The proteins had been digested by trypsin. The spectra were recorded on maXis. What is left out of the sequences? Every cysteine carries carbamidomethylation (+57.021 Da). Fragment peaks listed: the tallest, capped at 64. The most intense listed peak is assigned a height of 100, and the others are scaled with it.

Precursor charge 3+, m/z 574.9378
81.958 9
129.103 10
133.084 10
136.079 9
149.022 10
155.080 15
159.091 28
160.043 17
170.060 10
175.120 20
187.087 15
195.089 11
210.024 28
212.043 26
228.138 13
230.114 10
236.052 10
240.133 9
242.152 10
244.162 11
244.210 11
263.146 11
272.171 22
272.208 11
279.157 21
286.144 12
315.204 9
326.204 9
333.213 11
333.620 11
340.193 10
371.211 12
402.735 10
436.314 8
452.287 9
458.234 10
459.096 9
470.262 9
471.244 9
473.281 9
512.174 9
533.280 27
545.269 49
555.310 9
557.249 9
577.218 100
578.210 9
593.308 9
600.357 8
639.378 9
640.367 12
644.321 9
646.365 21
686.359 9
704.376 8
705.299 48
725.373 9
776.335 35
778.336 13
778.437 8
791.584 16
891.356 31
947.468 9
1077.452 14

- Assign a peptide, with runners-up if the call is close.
  GHPIQLWDACSGEPR
Confidence: 99%

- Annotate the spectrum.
  * 545.269 = y5
* 705.299 = y6
* 776.335 = y7
* 891.356 = y8
* 159.091 = imm(W)
* 533.280 = b5
* 272.171 = y2
* 646.365 = b6
* 175.120 = y1
* 1077.452 = y9
* 195.089 = b2
* 458.234 = y4
* 452.287 = int(PIQL)
* 947.468 = b8